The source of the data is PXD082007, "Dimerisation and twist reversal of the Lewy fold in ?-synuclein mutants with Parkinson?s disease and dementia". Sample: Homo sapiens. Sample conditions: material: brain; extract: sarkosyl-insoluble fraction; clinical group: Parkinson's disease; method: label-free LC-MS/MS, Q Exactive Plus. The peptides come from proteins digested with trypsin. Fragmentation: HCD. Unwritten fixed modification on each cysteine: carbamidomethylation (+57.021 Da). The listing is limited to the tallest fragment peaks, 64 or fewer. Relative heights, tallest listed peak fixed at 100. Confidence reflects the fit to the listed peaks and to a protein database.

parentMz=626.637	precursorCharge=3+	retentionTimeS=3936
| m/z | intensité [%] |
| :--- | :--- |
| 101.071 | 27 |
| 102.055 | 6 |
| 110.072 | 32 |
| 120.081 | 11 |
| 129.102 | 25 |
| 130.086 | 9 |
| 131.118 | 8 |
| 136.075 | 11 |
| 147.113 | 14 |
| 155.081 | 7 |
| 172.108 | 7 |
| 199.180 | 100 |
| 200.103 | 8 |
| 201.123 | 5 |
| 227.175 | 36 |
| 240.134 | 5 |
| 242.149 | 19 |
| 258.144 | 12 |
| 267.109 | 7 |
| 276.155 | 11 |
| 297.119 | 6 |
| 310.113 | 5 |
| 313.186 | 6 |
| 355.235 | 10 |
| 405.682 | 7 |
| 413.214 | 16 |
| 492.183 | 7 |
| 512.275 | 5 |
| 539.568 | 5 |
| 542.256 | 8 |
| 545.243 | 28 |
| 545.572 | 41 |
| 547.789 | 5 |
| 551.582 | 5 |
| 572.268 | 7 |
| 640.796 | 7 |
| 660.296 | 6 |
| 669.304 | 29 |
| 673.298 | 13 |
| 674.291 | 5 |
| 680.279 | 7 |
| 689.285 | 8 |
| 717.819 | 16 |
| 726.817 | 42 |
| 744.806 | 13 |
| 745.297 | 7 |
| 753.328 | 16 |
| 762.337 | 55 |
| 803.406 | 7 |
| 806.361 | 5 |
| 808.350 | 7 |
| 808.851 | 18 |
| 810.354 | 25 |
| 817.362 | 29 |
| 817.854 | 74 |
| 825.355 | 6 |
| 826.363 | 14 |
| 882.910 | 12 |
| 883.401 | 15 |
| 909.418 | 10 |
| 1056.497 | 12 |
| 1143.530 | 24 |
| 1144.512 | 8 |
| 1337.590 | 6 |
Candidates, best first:
#1 ILQAN(+0.98)GHSFVHMEHEK | confident, 99%
Elemental formula: C82H124N24O25S
Monoisotopic mass: 1876.8890 Da
Intensity explained: 76%
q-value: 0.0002
Organism: Homo sapiens
Observed mass: 1876.889 Da
Matched peaks: 199.180 [a2], 817.854 [y14-NH3++], 762.337 [y13++], 726.817 [y12++], 227.175 [b2], 110.072 [H immonium], 669.304 [y11++], 817.362 [y14-H2O++], 101.071 [Q immonium], 129.102 [y1-H2O], 810.354 [y6], 1143.530 [y9], 242.149 [LQ internal], 413.214 [y3], 717.819 [y12-H2O++], 753.328 [y13-H2O++], 147.113 [y1], 826.363 [y14++], 673.298 [y5], 882.910 [y15++], 1056.497 [y8], 258.144 [y2-H2O], 276.155 [y2], 120.081 [F immonium], 355.235 [b3], 909.418 [y7], 130.086 [y1-NH3], 200.103 [QA internal], 542.256 [y4], 640.796 [y10++], 572.268 [y9++], 172.108 [QA-CO internal], 267.109 [EH internal], 405.682 [y6++], 1337.590 [y11], 313.186 [LQA internal], 660.296 [y11-H2O++], 102.055 [E immonium], 310.113 [N(+0.98)GH internal]